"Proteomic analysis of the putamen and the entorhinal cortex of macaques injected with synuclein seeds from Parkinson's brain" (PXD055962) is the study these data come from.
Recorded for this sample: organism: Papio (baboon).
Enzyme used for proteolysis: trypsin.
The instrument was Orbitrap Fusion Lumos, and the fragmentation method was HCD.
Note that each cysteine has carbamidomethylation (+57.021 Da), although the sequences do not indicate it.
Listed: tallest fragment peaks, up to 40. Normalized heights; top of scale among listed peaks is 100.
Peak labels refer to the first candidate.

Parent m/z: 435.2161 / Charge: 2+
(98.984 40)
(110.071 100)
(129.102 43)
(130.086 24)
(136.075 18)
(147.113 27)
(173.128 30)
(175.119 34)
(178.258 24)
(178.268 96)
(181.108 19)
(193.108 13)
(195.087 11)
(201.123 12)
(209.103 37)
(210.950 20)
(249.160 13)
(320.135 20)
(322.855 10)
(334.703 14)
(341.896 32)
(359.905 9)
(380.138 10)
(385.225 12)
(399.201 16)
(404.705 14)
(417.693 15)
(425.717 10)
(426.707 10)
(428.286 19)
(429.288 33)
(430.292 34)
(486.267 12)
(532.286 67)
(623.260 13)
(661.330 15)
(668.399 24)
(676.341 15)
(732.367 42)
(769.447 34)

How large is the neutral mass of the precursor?
868.418 Da, from (m/z − 1.00728) × 2.

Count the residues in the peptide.
Peptide length = 7 residues.

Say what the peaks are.
y1 = 175.119, y4 = 532.286, y5 = 661.330, y6 = 732.367, b2 = 209.103, b3-H2O = 320.135, a2 = 181.108, precursor-NH3++ = 426.707, Imm-H = 110.071, Imm-Y = 136.075

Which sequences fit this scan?
#1 HAEPPYR | 98%

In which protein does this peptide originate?
Protein piccolo (PCLO, A0A8I5NH78, Papio anubis), residues 2798 to 2804.

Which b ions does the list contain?
b2.

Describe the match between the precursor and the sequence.
By calculation the m/z is 435.2169, which means an error of -1.7 ppm.